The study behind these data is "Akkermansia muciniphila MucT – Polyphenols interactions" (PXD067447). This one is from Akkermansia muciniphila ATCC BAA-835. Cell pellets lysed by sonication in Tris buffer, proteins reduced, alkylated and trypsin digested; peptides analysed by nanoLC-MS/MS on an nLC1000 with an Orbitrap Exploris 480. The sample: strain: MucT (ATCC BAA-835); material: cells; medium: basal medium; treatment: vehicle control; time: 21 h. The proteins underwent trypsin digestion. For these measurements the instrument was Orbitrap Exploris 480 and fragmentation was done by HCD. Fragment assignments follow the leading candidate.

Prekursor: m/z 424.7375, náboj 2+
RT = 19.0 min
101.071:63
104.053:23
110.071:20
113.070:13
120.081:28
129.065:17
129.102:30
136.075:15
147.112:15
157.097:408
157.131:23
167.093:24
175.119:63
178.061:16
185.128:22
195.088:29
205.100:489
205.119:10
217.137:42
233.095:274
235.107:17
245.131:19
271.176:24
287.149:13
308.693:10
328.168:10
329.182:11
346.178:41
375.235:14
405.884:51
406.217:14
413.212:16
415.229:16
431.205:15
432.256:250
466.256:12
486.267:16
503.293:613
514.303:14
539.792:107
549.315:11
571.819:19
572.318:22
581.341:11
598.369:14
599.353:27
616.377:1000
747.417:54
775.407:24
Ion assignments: 175.119 -> y1, 375.235 -> y3, 432.256 -> y4, 503.293 -> y5, 616.377 -> y6, 308.693 -> y6 2+, 747.417 -> y7, 233.095 -> b2, 346.178 -> b3, 271.176 -> y2-NH3, 415.229 -> y4-NH3, 486.267 -> y5-NH3, 598.369 -> y6-H2O, 599.353 -> y6-NH3, 328.168 -> b3-H2O, 205.100 -> a2, 101.071 -> int AG-CO, 129.065 -> int AG, 185.128 -> int LA, 217.137 -> int ML-CO, 245.131 -> int ML, 329.182 -> int LAGS, 104.053 -> immonium M
Plausible peptides:
1. TMLAGSLR | 0.50
2. TMLAGSIR | 0.50
The sequence fits with Ile and with Leu.